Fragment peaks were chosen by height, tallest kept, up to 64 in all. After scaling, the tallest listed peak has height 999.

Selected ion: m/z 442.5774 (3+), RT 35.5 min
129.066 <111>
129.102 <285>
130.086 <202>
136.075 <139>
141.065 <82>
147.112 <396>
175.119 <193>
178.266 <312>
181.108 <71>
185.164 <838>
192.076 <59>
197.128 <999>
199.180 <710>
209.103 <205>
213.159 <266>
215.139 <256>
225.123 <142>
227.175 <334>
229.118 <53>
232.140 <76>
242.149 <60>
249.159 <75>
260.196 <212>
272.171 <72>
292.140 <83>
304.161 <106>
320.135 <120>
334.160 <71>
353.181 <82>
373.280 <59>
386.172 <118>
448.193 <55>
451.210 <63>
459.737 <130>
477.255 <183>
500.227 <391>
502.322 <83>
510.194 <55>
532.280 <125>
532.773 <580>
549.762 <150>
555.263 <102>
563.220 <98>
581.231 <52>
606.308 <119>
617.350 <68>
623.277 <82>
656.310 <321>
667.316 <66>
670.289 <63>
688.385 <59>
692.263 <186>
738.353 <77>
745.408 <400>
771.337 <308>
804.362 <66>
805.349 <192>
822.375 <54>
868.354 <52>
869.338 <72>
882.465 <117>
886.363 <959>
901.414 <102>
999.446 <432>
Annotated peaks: 175.119 (y1); 272.171 (y2); 667.316 (y5); 334.160 (y5++); 738.353 (y6); 901.414 (y7); 451.210 (y7++); 213.159 (b2); 185.164 (a2); 136.075 (imm Y)
Leading candidate: VLIVYAHEEPR
Confidence in the match: probable, 90%
Bond coverage: 6 of 10; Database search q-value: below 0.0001; From protein: Ribosyldihydronicotinamide dehydrogenase [quinone] (NQO2, A0A8I5R8F5); Location: 6-16; Order not shown by the fragments: V1-L2, I3-V4, H7-E9
Likely co-fragmented peptide: ELQAHGADELLK/3 at m/z 441.90, with 147.112 (y1); 260.196 (y2); 373.280 (y3); 502.322 (y4); 617.350 (y5); 688.385 (y6); 745.408 (y7); 822.375 (b8); 882.465 (y8)

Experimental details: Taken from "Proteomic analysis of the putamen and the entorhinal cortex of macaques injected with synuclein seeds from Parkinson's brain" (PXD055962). Putamen and entorhinal cortex patches lysed in RIPA; 5 µg protein short SDS-PAGE, in-gel trypsin digestion, peptide extraction; label-free LC-MS/MS on Orbitrap Fusion Lumos. Sample details: organism: Papio (baboon). Digested with trypsin. Instrument used: Orbitrap Fusion Lumos. Fragmentation used: HCD.